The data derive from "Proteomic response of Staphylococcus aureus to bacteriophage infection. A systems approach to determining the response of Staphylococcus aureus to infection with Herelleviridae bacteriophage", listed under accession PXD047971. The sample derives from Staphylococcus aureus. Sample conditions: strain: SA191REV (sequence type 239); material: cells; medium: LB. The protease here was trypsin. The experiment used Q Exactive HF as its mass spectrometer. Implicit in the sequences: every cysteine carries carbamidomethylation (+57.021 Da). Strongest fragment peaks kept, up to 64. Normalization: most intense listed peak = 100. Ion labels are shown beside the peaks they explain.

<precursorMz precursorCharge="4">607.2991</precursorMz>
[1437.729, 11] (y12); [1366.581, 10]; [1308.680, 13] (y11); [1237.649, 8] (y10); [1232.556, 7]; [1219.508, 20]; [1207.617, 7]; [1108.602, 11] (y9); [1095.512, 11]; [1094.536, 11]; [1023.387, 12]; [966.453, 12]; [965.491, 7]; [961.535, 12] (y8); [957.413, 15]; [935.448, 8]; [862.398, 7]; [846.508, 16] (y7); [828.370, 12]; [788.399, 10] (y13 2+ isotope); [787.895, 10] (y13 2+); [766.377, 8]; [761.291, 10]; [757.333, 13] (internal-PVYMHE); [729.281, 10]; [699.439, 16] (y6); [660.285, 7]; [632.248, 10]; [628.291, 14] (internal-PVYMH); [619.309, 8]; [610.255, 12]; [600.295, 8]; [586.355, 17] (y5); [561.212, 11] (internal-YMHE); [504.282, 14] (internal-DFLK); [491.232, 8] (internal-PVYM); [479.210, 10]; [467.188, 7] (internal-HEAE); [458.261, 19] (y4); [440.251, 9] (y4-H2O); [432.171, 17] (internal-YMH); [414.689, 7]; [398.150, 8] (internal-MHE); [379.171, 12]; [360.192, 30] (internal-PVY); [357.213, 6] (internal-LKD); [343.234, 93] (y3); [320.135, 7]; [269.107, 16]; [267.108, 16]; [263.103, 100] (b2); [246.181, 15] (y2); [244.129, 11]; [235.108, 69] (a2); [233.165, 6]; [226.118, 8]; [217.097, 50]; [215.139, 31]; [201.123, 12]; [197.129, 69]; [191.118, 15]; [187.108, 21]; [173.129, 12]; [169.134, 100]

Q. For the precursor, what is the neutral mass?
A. It is 2425.167 Da, since (m/z − 1.00728) × 4 gives that value.

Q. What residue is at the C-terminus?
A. Lysine (K).

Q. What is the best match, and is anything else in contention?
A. {"FDVPVYMHEAEFDFLKDPVK": "99%"}

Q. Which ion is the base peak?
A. The signal at m/z 263.103 is annotated b2: the first 2 residues (FD), charge 1+.

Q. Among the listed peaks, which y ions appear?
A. y2, y3, y4, y5, y6, y7, y8, y9, y10, y11, y12 and y13.

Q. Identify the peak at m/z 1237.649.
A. m/z 1237.649 represents y10, namely the last 10 residues (EFDFLKDPVK), charge 1+.